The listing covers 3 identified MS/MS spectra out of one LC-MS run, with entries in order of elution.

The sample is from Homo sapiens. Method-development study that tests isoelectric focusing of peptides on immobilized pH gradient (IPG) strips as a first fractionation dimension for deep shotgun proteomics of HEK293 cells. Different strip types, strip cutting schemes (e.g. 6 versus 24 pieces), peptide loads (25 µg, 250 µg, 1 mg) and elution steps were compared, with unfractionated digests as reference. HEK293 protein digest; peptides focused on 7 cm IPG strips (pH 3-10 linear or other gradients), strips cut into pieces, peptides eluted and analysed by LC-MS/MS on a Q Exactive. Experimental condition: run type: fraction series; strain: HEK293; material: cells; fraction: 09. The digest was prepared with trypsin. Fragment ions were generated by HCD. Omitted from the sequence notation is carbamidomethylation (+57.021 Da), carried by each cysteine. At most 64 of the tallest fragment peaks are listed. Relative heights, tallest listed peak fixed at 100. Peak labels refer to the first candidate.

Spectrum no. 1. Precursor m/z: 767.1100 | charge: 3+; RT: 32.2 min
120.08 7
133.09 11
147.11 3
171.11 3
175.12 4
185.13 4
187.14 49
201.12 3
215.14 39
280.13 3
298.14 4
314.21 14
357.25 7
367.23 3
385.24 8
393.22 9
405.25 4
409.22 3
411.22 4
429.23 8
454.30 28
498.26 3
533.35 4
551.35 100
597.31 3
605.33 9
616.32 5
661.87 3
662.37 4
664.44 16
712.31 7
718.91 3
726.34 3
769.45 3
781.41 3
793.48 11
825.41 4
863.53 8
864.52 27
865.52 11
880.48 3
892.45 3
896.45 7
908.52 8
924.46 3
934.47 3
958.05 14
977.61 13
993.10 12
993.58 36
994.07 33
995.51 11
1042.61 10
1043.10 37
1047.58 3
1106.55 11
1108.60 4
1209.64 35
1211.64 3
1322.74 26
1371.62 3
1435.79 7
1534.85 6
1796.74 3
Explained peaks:
147.11  y1
171.11  int(VA)
185.13  int(IA)
187.14  a2
215.14  b2
314.21  b3
357.25  y3
367.23  b4-H2O
385.24  b4
405.25  int(LPPP)
411.22  int(AQ[+0.9840]LP)
454.30  y4
551.35  y5
605.33  b11++
661.87  b12++
662.37  b12++ isotope
664.44  y6
769.45  b7
793.48  y7
864.52  y8
908.52  y16++
958.05  y17++
977.61  y9
1043.10  y19++
1209.64  b11
1322.74  b12
Call: TLVAVERPLDDIIAQ[+0.9840]LPPPIK, probability 0.99

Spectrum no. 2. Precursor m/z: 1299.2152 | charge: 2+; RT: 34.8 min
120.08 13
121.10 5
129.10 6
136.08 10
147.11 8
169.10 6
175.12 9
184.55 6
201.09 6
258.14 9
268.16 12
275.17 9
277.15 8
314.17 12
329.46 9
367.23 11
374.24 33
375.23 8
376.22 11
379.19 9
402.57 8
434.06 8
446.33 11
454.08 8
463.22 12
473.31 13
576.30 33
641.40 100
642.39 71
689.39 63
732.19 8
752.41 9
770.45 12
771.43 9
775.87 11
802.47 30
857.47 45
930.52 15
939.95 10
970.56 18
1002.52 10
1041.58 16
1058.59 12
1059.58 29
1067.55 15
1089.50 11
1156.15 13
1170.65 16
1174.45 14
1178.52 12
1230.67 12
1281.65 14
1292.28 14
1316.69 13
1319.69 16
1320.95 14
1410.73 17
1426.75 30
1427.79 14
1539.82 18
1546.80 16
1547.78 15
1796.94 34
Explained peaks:
129.10  y1-H2O
136.08  imm. Y
147.11  y1
169.10  int(PA)
201.09  int(AE)
258.14  y2-NH3
268.16  int(PAV)
275.17  y2
277.15  b2
314.17  int(AEL)
367.23  int(PAVV)
374.24  y3
376.22  b3
463.22  int(YVAE)
473.31  y4
576.30  b5
641.40  y6
689.39  b6
770.45  y7
802.47  b7
857.47  y8
930.52  b8
970.56  y9
1041.58  y10
1058.59  b9
1170.65  y11
1281.65  y12-NH3
1426.75  y13
1427.79  b12
1539.82  y14
Call: IYVAELIQQLQQQ[+0.9840]ALSEPAVVQK, probability 0.95

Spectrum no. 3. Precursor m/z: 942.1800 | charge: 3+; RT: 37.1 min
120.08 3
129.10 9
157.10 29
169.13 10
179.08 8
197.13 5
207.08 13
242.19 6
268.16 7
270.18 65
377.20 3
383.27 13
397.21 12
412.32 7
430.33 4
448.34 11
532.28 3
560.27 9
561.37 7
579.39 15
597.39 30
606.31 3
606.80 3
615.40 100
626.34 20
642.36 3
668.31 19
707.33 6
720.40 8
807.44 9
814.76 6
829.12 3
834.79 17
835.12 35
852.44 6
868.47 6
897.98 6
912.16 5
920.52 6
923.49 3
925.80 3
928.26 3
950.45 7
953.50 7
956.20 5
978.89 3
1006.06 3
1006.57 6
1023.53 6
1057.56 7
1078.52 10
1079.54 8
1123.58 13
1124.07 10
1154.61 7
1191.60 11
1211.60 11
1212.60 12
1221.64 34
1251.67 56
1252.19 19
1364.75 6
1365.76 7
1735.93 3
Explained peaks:
120.08  imm. F
129.10  a1
157.10  b1
169.13  int(PV-CO)
197.13  int(PV)
242.19  a2
268.16  int(PVA)
270.18  b2
377.20  y3
383.27  b3
397.21  int(PVAE)
560.27  int(PVAEY)
561.37  b5-H2O
579.39  b5
606.31  y5-NH3
626.34  y11++
720.40  y6
814.76  y22+++
868.47  y16++
920.52  y8
1023.53  y18++
1057.56  y9
1079.54  y19-NH3++
1123.58  y20++
1154.61  y10
1221.64  y22++
1251.67  y11
1364.75  y12
1365.76  y12 isotope
1735.93  y16
Call: [+43.0058]-LLLPVAEYFSGVQLPPHLSPFVTEK, probability 0.99